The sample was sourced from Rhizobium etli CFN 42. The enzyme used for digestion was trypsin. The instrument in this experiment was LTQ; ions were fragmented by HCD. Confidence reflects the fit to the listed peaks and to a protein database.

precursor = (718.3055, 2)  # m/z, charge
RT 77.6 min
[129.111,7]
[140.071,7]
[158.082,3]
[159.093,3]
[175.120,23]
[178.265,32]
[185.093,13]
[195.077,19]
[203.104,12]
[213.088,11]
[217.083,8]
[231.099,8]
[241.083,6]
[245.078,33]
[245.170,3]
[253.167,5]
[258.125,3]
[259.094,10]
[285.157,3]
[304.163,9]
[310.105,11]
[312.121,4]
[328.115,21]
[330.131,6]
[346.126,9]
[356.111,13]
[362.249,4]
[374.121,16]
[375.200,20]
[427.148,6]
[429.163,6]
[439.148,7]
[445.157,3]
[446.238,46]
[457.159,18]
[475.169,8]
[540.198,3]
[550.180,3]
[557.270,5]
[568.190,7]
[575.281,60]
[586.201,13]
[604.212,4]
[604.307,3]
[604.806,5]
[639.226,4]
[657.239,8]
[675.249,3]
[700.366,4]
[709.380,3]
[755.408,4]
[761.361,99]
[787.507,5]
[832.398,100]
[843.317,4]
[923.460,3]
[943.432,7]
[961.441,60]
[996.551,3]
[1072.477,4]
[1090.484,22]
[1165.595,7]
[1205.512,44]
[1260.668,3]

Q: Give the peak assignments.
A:
| m/z | ion |
|---|---|
| 159.093 | W immonium |
| 175.120 | y(1) |
| 203.104 | a(2) |
| 213.088 | b(2)-H2O |
| 217.083 | internal TD |
| 231.099 | b(2) |
| 241.083 | internal EE-H2O |
| 245.078 | internal DE |
| 258.125 | internal AW |
| 259.094 | internal EE |
| 304.163 | y(2) |
| 312.121 | internal EEA-H2O |
| 328.115 | b(3)-H2O |
| 330.131 | internal EEA |
| 346.126 | b(3) |
| 356.111 | internal DEE-H2O |
| 374.121 | internal DEE |
| 375.200 | y(3) |
| 445.157 | internal DEEA |
| 446.238 | y(4) |
| 457.159 | b(4)-H2O |
| 475.169 | b(4) |
| 557.270 | y(5)-H2O |
| 575.281 | y(5) |
| 586.201 | b(5)-H2O |
| 604.212 | b(5) |
| 657.239 | b(6)-H2O |
| 675.249 | b(6) |
| 761.361 | y(6) |
| 832.398 | y(7) |
| 843.317 | b(7)-H2O |
| 943.432 | y(8)-H2O |
| 961.441 | y(8) |
| 1072.477 | y(9)-H2O |
| 1090.484 | y(9) |
| 1205.512 | y(10) |

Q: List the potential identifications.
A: ETDEEAWEAAER (99%)

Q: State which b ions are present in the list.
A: b2, b3, b4, b5 and b6.

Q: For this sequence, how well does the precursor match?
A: Calculated m/z 718.3022 implies an error of +4.5 ppm.

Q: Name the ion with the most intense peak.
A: m/z 832.398 is y(7): the last 7 residues (AWEAAER), charge 1+.

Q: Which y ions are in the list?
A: y1, y2, y3, y4, y5, y6, y7, y8, y9 and y10.